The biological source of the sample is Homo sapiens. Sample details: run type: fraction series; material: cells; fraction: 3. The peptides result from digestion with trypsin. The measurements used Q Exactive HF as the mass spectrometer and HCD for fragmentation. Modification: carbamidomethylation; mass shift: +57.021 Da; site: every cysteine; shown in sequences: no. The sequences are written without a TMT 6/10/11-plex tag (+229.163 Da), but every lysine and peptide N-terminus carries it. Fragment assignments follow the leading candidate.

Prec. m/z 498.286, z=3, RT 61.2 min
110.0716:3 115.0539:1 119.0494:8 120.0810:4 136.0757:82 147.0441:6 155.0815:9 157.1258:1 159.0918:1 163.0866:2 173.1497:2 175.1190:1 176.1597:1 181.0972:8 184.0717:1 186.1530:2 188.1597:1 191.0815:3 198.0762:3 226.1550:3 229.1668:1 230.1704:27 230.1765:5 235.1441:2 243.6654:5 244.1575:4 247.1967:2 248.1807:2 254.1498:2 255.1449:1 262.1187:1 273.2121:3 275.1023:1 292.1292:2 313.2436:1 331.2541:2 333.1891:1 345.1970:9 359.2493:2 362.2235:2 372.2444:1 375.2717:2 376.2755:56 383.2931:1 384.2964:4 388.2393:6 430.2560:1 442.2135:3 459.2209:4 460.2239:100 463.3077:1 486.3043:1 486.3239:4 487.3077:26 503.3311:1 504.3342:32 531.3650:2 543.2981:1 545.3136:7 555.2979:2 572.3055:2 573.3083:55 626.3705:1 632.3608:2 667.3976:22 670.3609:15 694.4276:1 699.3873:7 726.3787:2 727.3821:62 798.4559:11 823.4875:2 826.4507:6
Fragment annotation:
y1	376.2755
y2	504.3342
y3	667.3976
y5	823.4875
b1	345.1970
b2	460.2239
b3	573.3083
b4	670.3609
b5	727.3821
b6	826.4507
y1-NH3	359.2493
y2-H2O	486.3239
y2-NH3	487.3077
y2-NH3 2+	244.1575
b2-H2O	442.2135
b3-H2O	555.2979
a3	545.3136
a5	699.3873
a6	798.4559
internal PG	155.0815
internal PGV	254.1498
internal YQ	292.1292
immonium Y	136.0757
intact tag	230.1704
Potential peptides:
1. DDLPGVYQK: 99%
Mods: only the fixed ones
Molecular formula: C62[13C]8H111N13[15N]2O20
Theoretical neutral mass: 1491.8339 Da
Intensity explained: 83%
Protein's organism: Homo sapiens
Neutral mass: 1491.836 Da